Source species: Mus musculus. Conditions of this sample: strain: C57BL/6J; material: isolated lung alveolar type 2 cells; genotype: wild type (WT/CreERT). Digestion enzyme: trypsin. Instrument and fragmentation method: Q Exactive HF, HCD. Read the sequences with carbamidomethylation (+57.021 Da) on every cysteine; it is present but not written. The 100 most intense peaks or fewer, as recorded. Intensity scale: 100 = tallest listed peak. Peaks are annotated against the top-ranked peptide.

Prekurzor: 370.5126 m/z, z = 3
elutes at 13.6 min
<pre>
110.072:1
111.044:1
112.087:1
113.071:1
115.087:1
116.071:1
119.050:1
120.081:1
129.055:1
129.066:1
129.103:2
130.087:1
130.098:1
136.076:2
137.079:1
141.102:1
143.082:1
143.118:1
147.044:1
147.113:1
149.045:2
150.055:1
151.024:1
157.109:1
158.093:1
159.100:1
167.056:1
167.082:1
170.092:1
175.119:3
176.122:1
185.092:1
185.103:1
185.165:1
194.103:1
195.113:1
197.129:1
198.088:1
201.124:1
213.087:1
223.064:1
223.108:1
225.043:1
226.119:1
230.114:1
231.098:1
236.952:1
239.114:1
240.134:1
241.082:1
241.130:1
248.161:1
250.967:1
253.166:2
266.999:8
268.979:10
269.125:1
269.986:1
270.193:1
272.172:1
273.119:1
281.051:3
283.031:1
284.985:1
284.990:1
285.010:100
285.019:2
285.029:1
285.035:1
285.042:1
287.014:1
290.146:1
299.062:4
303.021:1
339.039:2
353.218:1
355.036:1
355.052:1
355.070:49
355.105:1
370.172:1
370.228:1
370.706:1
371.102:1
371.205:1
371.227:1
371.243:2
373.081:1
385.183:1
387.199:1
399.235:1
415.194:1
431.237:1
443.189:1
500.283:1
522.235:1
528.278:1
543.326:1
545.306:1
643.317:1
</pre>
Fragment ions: 112.087 imm(R-NH3); 157.109 y1-H2O; 158.093 y1-NH3; 175.119 y1; 176.122 y1 M+1; 269.125 b2-NH3; 270.193 y2-H2O; 371.243 y3-CH4SO; 387.199 a3; 415.194 b3
Sequences that fit:
- REEEMM[+15.9949]IR | 35%
- REEEM[+15.9949]MIR | 25%